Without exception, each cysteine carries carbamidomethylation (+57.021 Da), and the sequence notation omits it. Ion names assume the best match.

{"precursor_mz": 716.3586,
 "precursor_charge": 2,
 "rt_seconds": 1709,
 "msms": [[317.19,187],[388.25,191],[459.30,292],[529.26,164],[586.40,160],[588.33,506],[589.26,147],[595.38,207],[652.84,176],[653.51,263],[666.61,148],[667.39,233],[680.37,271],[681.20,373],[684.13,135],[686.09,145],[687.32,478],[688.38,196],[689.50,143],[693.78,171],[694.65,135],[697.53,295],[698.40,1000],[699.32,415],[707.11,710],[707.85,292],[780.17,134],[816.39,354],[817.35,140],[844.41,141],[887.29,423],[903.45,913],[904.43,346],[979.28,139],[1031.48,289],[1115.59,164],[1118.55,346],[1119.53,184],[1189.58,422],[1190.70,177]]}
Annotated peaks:
y3: 317.19
y4: 388.25
y5: 459.30
b5: 529.26
y12-H2O^2+: 586.40
y6: 588.33
y6 13C: 589.26
y12^2+: 595.38
y7: 687.32
y7 13C: 688.38
precursor-H2O^2+: 707.11
y8: 816.39
y8 13C: 817.35
b8: 844.41
y9: 903.45
y9 13C: 904.43
y10: 1031.48
b11: 1115.59
y11: 1118.55
y11 13C: 1119.53
y12: 1189.58
y12 13C: 1190.70
Best hit: LEASQSEVEAAAAR - very strong
Modifications: none; Theoretical neutral mass: 1430.7001 Da; Cleavages seen: 10 of 13; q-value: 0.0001; Protein: CBM20 domain-containing protein (CHLRE_09g394621v5, A0A2K3DEH1); Protein positions: 1143-1156; Taxon: Chlamydomonas reinhardtii

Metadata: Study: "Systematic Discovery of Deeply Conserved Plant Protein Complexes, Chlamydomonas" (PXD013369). The sample comes from Chlamydomonas reinhardtii. Recorded for this sample: run type: fraction series; material: whole cells; fraction: 50. The proteins had been digested by trypsin. Precursor fragmentation: CID. Expect fragment mass errors of up to 0.5 m/z.